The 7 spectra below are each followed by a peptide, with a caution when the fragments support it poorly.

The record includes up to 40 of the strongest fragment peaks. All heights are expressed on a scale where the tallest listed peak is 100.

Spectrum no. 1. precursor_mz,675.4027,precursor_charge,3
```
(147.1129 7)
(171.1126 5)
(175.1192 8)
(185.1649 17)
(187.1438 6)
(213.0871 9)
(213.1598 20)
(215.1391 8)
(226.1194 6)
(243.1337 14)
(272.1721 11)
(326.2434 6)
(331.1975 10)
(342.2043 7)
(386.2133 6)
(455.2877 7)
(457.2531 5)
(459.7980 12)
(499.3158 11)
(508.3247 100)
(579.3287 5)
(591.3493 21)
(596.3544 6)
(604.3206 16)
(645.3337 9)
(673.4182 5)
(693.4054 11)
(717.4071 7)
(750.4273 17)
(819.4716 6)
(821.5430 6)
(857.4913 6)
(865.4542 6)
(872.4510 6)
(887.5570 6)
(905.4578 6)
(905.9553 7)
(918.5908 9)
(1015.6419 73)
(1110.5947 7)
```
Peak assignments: 147.1129 (y1 +K), 821.5430 (y7), 918.5908 (y8 +P), 459.7980 (y8++), 1015.6419 (y9 +P), 508.3247 (y9++), 213.1598 (b2 +VL), 326.2434 (b3 +L), 455.2877 (b4 +E), 185.1649 (a2), 171.1126 (internal VA), 213.0871 (internal PD), 215.1391 (internal LE-CO), 243.1337 (internal LE), 342.2043 (internal LEV), 673.4182 (internal PPPRPK)
Rank 1: VLLEVATAPDPPPRPKPVK, strong
PTMs: none
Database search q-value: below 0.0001
Neutral mass: 2023.186 Da
Residues whose order the peaks leave open: V1-L2, V5-D10, P13-V18

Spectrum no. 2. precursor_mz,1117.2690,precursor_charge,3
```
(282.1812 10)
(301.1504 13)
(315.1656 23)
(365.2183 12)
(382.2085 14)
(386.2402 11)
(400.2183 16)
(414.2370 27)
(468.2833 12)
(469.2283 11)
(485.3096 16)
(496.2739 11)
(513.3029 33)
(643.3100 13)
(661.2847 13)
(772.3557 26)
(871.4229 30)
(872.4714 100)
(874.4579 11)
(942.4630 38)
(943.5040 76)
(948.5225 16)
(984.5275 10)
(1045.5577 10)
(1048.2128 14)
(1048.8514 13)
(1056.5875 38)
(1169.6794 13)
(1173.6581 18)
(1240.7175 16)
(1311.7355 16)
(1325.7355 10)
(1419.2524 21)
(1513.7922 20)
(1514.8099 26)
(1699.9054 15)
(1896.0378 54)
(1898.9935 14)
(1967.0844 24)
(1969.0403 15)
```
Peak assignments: 872.4714 (y7), 943.5040 (y8 +A), 1056.5875 (y9 +L), 1169.6794 (y10 +L), 1240.7175 (y11 +A), 1311.7355 (y12 +A), 1513.7922 (y14 +SD), 1699.9054 (y16 +SV), 1896.0378 (y18 +PV), 948.5225 (y18++), 1967.0844 (y19 +A), 1419.2524 (y27++), 400.2183 (b4), 513.3029 (b5 +L), 386.2402 (y3-H2O), 382.2085 (b4-H2O), 496.2739 (b5-NH3), 485.3096 (a5), 282.1812 (internal LPA), 301.1504 (internal VSN), 315.1656 (internal SNL), 414.2370 (internal VSNL), 469.2283 (internal PEEI), 643.3100 (internal PAITME)
Rank 1: VVSNLPAITMEEVAPVSVSDAALLAPEEIKEK, strong
PTMs: none
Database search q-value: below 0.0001
Neutral mass: 3348.785 Da
Residues whose order the peaks leave open: V1-N4, P6-V13, P15-V16, S17-V18, S19-D20, P26-K32

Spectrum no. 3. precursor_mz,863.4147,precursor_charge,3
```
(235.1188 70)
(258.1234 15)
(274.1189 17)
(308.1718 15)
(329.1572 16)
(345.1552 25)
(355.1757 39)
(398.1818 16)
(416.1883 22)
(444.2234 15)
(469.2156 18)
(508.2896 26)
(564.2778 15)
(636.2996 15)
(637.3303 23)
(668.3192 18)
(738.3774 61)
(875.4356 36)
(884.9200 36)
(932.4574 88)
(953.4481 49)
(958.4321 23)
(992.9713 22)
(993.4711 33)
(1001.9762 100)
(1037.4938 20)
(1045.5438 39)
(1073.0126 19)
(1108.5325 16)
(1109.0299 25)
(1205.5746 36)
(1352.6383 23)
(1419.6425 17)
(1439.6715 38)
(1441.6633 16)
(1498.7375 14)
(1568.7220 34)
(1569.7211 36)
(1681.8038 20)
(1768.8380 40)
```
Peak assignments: 508.2896 (y4), 637.3303 (y5 +E), 738.3774 (y6 +T), 875.4356 (y7 +H), 932.4574 (y8 +G), 1045.5438 (y9 +L), 1205.5746 (y10 +C(cam)), 1352.6383 (y11 +F), 1439.6715 (y12 +S), 1568.7220 (y13 +E), 1681.8038 (y14 +I), 1768.8380 (y15 +S), 884.9200 (y15++), 953.4481 (y16++ +H), 1001.9762 (y17++ +P), 1037.4938 (y18++ +A), 1073.0126 (y19++ +A), 1108.5325 (y20++ +A), 444.2234 (b4), 992.9713 (y17-H2O++), 993.4711 (y17-NH3++), 355.1757 (b3-H2O), 235.1188 (internal PH), 258.1234 (internal WA), 274.1189 (internal SW), 308.1718 (internal LGH), 345.1552 (internal SWA), 564.2778 (internal PHSIE), 1109.0299 (y20++ isotope), 1569.7211 (y13 isotope)
Rank 1: VSWAAAPHSIESFC(cam)LGHTEFVSR, very strong
PTMs: carbamidomethylation on C14
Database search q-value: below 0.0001
Neutral mass: 2587.222 Da
Residues whose order the peaks leave open: V1-W3, F20-R23

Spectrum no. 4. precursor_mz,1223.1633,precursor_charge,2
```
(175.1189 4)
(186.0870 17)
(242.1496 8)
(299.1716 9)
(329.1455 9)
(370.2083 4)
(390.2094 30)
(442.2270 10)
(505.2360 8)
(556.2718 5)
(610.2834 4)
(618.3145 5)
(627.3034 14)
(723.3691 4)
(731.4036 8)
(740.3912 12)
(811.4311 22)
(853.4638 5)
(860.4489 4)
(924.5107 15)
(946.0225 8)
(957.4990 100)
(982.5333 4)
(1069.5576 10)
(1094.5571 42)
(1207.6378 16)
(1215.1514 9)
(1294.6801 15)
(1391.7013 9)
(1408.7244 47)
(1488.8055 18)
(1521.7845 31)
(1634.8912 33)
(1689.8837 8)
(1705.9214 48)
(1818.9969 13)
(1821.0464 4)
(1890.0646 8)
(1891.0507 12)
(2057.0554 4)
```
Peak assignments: 175.1189 (y1 +R), 390.2094 (y3 +TN), 505.2360 (y4 +D), 618.3145 (y5 +L), 731.4036 (y6 +L), 860.4489 (y7 +E), 957.4990 (y8 +P), 1094.5571 (y9 +H), 1207.6378 (y10 +L), 1294.6801 (y11 +S), 1408.7244 (y12 +N), 1521.7845 (y13 +I), 1634.8912 (y14 +L), 1705.9214 (y15 +A), 853.4638 (y15++), 1818.9969 (y16 +I), 1890.0646 (y17 +A), 186.0870 (b2 +GQ), 299.1716 (b3 +I), 556.2718 (b5 +QE), 627.3034 (b6 +A), 740.3912 (b7 +I), 811.4311 (b8 +A), 924.5107 (b9 +L), 1488.8055 (b14), 1391.7013 (y12-NH3), 610.2834 (b6-NH3), 723.3691 (b7-NH3), 242.1496 (internal QI), 329.1455 (internal QEA), 370.2083 (internal QIQ), 442.2270 (internal IQEA)
Rank 1: GQIQEAIALINSLHPELLDTNR, very strong
PTMs: none
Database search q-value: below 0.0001
Neutral mass: 2444.312 Da
Residues whose order the peaks leave open: G1-Q2, Q4-E5, T20-N21

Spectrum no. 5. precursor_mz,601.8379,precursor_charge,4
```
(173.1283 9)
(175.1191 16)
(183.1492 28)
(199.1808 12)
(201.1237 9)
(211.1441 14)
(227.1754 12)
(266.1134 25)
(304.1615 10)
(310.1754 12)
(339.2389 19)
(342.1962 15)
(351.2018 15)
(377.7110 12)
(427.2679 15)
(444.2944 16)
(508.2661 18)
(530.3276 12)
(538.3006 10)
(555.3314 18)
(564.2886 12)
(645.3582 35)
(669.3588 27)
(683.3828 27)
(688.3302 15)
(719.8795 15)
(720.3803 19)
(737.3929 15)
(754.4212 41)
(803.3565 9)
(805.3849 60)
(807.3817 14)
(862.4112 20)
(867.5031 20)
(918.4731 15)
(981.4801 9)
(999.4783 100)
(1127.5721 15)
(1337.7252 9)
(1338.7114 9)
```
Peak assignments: 310.1754 (y2 +YK), 688.3302 (y5 +NTY), 803.3565 (y6 +D), 999.4783 (y8 +PV), 1127.5721 (y9 +K), 564.2886 (y9++), 1337.7252 (y11 +PL), 669.3588 (y11++), 719.8795 (y12++ +T), 427.2679 (b4), 555.3314 (b5 +Q), 683.3828 (b6 +Q), 342.1962 (b6++), 754.4212 (b7 +A), 377.7110 (b7++), 867.5031 (b8 +I), 538.3006 (b5-NH3), 737.3929 (b7-NH3), 173.1283 (internal VT-CO), 183.1492 (internal PL-CO), 201.1237 (internal VT), 211.1441 (internal PL), 339.2389 (internal PLK), 720.3803 (y12++ isotope)
Rank 1: KANLQQAIVTPLKPVDNTYYK, very strong
PTMs: none
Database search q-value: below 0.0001
Neutral mass: 2403.322 Da
Residues whose order the peaks leave open: K1-L4, P11-L12, P14-V15, N17-Y19, Y20-K21

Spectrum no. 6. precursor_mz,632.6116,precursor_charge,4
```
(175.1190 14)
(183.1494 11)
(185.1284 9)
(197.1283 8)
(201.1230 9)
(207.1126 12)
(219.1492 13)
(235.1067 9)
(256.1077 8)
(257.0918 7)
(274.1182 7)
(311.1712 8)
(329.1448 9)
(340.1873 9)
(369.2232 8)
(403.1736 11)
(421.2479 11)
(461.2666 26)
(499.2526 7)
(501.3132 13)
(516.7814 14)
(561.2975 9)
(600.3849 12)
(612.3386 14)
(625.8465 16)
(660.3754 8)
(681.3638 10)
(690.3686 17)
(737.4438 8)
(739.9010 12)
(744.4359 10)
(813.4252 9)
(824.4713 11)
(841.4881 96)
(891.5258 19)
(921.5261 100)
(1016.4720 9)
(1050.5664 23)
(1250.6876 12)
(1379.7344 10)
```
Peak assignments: 175.1190 (y1 +R), 744.4359 (y6), 841.4881 (y7 +P), 421.2479 (y7++), 185.1284 (b2 +IA), 612.3386 (b6), 311.1712 (internal PVN), 329.1448 (internal AQE), 340.1873 (internal PIE)
Rank 1: IAAQEVPIEIKPVNPSPLSQLQR, weak
Neutral mass: 2526.417 Da

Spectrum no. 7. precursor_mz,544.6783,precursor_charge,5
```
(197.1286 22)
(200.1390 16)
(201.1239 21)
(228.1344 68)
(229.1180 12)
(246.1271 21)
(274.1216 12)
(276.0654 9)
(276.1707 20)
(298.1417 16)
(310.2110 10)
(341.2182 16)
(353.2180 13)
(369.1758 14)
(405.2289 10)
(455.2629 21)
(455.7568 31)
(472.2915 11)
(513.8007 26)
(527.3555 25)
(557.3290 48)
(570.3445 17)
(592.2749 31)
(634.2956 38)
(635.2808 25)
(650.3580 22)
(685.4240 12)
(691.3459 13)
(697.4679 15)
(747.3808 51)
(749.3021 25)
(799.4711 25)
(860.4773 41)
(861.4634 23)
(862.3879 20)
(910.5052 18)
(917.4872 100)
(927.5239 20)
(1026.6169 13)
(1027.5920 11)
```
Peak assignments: 557.3290 (y5), 685.4240 (y6 +K), 799.4711 (y7 +N), 927.5239 (y8 +Q), 513.8007 (y9++ +V), 570.3445 (y10++ +L), 650.3580 (y11++ +C(cam)), 276.1707 (b2 +FK), 472.2915 (b4 +PV), 910.5052 (y8-NH3), 455.7568 (y8-NH3++), 455.2629 (b4-NH3), 228.1344 (b4-NH3++), 298.1417 (internal PEA), 310.2110 (internal PVI), 341.2182 (internal LVQ)
Rank 1: FKPVIGTWDC(cam)DTC(cam)LVQNKPEAIK, strong
PTMs: carbamidomethylation on C10 and carbamidomethylation on C13
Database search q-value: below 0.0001
Neutral mass: 2718.355 Da
Residues whose order the peaks leave open: F1-K2, P3-V4, I5-T12, P19-K23

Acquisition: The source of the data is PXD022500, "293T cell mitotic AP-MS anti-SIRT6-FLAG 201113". Organism(s): Homo sapiens. Sample details: strain: HEK293T; material: cells; treatment: paclitaxel (mitotic arrest); time: mitosis; medium: DMEM with 10% fetal bovine serum; extract: anti-FLAG immunoprecipitation, in-gel digest. Enzyme: trypsin. Spectra were acquired by HCD fragmentation; the instrument was Q Exactive HF.